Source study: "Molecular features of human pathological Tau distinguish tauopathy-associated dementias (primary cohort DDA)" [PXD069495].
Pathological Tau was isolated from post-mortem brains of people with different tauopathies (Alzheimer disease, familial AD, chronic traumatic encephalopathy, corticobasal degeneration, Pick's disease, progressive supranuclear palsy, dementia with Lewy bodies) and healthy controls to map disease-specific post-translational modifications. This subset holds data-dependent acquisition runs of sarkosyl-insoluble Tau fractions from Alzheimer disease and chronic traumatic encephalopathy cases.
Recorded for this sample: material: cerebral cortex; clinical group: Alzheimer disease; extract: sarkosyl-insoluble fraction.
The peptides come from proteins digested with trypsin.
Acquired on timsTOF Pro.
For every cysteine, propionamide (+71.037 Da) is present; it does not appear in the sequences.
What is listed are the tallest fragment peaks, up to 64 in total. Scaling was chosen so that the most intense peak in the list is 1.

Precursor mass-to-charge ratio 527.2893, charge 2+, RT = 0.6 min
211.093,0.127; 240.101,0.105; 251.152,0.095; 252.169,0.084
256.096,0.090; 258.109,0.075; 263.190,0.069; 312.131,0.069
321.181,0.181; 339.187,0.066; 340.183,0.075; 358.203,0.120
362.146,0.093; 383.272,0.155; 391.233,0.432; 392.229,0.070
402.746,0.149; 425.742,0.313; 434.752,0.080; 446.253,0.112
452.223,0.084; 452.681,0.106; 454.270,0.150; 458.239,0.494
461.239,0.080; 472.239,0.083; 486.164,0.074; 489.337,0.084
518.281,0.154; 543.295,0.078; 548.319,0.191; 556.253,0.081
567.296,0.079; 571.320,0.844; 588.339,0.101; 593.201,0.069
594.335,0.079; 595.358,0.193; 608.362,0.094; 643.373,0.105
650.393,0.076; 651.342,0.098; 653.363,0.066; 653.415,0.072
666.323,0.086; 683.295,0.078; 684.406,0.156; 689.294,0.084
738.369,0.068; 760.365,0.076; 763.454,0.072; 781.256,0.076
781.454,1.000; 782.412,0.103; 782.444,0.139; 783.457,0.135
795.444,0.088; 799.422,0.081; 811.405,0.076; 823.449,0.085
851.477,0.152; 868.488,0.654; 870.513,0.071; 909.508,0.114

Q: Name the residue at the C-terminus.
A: Lysine [K].

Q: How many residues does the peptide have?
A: It contains 10 residues.

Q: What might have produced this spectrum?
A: {"GQSPLLHSSK": "confident"}

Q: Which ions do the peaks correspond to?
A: internal LH 251.152 | b3-NH3 256.096 | internal HSS 312.131 | y3 321.181 | b7-H2O²⁺ 358.203 | y7²⁺ 391.233 | y8-H2O²⁺ 425.742 | y8²⁺ 434.752 | y4 458.239 | precursor-H2O²⁺ 518.281 | internal PLLHS 548.319 | y5 571.320 | y6 684.406 | y7-H2O 763.454 | y7 781.454 | y8-NH3 851.477 | y8 868.488

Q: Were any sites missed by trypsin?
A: No.